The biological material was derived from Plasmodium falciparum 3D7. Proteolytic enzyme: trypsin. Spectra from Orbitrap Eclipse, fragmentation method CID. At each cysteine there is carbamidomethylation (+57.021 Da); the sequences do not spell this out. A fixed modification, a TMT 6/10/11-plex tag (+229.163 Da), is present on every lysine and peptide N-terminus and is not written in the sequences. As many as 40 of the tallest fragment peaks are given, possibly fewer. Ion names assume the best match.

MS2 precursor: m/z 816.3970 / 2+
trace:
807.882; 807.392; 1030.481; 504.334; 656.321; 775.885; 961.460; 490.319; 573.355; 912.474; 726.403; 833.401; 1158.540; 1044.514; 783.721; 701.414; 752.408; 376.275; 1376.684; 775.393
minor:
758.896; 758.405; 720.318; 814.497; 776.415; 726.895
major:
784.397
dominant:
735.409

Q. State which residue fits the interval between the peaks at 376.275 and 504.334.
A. The gap comes to 128.059. The residue that fits is glutamine (Q), residue mass 128.059.

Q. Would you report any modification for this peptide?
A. Yes, this peptide has oxidation on M2 and phosphorylation on S7.

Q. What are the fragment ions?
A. y1 +K at 376.275 | y2 +Q at 504.334 | y5 +IQS(+79.97) at 912.474 | b4 at 720.318 | b5 +I at 833.401 | b6 +Q at 961.460 | y3-H3PO4 at 573.355 | y4-H3PO4 at 701.414 | y5-H3PO4 at 814.497 | b4-CH4SO at 656.321 | b7-H3PO4 at 1030.481 | b8-H3PO4 at 1158.540 | parent-CH4SO^2 at 784.397 | parent-H2O^2 at 807.392 | parent-NH3^2 at 807.882

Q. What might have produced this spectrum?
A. NM(+15.99)NDIQS(+79.97)QK, 99%

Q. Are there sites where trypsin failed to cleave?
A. Zero missed sites.

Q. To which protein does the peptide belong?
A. Oocyst rupture protein 2, putative (PF3D7_1439500, Q8IL74), residues 528 to 536.

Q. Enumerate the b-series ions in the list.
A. b4, b5 and b6.

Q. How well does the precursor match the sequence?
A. By calculation the m/z is 816.3969, which means an error of +0.2 ppm.